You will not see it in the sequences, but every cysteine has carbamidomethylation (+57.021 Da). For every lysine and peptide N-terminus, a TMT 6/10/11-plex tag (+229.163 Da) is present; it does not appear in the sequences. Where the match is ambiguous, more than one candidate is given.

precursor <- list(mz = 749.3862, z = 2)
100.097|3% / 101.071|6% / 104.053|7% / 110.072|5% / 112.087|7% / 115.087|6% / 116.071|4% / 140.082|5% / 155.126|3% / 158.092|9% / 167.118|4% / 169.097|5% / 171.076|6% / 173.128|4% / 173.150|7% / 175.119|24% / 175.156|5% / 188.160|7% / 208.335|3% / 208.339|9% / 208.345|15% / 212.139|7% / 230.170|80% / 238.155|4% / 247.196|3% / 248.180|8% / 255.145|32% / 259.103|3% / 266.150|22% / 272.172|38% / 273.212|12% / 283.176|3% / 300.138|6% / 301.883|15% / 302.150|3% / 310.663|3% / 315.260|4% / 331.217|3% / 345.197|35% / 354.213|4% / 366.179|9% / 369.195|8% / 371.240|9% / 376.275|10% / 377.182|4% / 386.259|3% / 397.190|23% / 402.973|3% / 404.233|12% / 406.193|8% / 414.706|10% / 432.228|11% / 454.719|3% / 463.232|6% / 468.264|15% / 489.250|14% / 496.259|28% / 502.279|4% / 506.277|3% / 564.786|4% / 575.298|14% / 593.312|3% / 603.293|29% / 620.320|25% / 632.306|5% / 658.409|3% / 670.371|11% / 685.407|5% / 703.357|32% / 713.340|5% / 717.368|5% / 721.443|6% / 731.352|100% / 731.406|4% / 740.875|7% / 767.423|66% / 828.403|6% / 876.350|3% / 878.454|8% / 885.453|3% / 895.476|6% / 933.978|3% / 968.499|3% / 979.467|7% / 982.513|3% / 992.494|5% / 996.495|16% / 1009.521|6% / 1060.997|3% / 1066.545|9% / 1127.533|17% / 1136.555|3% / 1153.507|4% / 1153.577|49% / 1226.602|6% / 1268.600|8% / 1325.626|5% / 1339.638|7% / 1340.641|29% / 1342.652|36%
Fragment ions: y1 +R (175.119), y2 +P (272.172), y3 +V (371.240), y4 +M (502.279), y6 +PA (670.371), y7 +P (767.423), y8 +Q (895.476), y9 +N (1009.521), y10 +G (1066.545), y11 +S (1153.577), b1 +D (345.197), b2 +S (432.228), b3 +G (489.250), b4 +N (603.293), b5 +Q (731.352), b6 +P (828.403), b8 +PA (996.495), b9 +M (1127.533), b10 +V (1226.602), y1-17 (158.092), y2-17 (255.145), y3-17 (354.213), y8-17 (878.454), y9-17 (992.494), y11-17 (1136.555), b5-18 (713.340), b8-17 (979.467), a2 (404.233), a4 (575.298), a5 (703.357), a8 (968.499), parent-17^2 (740.875), internal PA (169.097), internal SGN (259.103), internal PPA (266.150), internal PAM (300.138), internal AMV (302.150), internal PPAM (397.190), internal PPAMV (496.259), internal PPAMVP (593.312), Imm-Q (101.071), Imm-M (104.053), Imm-R-17 (112.087), tag ion (230.170)
Possible peptides: {"DSGNQPPAMVPR": "99%"}
Precursor error: -2.0 ppm
Share of listed intensity explained: 67%
Observed mass: 1496.758 Da

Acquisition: This one is from Mus musculus. Recorded for this sample: material: heart; mixed conditions: sexes and strains or genotypes in one TMT set; fraction: 3. Enzymatic digestion was performed using trypsin. Spectra from Q Exactive HF, fragmentation method HCD.